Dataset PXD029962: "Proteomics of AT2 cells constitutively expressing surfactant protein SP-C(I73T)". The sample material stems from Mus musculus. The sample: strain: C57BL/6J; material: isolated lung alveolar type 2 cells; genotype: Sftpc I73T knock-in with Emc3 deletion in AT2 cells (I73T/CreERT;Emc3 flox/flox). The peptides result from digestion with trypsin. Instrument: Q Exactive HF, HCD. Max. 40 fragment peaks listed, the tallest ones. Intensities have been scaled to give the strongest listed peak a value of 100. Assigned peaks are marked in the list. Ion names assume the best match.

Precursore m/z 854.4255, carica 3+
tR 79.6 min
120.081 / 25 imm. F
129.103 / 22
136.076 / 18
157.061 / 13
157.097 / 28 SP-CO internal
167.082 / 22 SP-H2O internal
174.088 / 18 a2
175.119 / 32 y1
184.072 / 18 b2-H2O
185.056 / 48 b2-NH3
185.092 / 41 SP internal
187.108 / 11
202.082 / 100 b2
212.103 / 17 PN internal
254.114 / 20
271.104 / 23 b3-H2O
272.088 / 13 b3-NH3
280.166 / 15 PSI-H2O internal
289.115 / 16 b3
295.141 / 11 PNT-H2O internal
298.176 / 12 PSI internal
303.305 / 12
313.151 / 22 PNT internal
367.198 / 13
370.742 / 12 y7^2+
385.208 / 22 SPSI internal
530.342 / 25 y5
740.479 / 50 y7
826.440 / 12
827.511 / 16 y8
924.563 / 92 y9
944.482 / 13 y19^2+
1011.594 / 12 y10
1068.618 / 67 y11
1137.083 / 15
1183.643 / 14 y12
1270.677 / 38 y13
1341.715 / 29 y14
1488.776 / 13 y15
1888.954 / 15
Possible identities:
1) NSSPSISPNTSFASDGSPSPLGGIKR via the M+1 peak [unlikely]
2) NSSPSISPN[Deamidated]TSFASDGSPSPLGGIKR [unlikely]
Either deamidation, or the instrument picked a heavier isotope.